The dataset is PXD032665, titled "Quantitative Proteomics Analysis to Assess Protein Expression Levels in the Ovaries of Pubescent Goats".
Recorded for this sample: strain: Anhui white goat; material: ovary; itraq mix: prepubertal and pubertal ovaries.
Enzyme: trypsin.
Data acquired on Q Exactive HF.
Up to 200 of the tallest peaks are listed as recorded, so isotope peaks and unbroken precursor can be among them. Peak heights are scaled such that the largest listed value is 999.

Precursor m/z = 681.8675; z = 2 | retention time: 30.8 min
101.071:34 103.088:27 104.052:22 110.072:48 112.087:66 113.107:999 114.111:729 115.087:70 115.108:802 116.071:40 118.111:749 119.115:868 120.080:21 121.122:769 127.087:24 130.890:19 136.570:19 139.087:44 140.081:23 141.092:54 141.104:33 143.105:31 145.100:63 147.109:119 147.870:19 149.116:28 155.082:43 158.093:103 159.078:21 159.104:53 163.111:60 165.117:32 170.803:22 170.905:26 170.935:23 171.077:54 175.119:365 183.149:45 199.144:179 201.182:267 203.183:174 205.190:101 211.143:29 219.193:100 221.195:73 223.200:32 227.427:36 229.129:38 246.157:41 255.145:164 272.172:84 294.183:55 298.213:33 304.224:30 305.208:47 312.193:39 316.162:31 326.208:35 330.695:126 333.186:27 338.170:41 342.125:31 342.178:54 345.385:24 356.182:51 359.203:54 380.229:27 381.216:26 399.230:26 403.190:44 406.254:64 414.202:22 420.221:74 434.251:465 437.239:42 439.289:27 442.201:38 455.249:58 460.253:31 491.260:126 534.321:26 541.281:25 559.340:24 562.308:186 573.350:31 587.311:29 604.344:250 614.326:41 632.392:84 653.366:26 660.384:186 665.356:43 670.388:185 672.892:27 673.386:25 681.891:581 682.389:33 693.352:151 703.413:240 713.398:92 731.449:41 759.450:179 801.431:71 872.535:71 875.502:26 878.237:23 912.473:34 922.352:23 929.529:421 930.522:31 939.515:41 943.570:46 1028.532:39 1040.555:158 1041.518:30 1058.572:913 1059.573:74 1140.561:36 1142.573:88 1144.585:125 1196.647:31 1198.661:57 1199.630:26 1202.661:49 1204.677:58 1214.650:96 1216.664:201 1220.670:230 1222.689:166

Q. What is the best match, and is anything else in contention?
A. {"(itraq8)-EQMPLTSPR": 0.99}

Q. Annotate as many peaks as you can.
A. 113.107 reporter ion, 119.115 reporter ion, 115.108 reporter ion, 121.122 reporter ion, 118.111 reporter ion, 114.111 reporter ion, 434.251 b1, 175.119 y1, 562.308 b2, 670.388 y6, 255.145 y2-NH3, 693.352 b3, 158.093 y1-NH3, 272.172 y2, 801.431 y7, 112.087 Imm-R-NH3, 406.254 a1, 294.183 internal PLT-H2O, 342.178 y3-NH3, 359.203 y3, 665.356 a3, 312.193 internal PLT, 101.071 Imm-Q, 460.253 y4, 653.366 y6-NH3, 534.321 a2, 104.052 Imm-M

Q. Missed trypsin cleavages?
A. There are none.

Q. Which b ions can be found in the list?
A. b1, b2 and b3.

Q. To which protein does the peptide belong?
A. Phosphodiesterase (A0A8C2PK41), residues 122 to 130 (other genes whose proteins hold it: 6).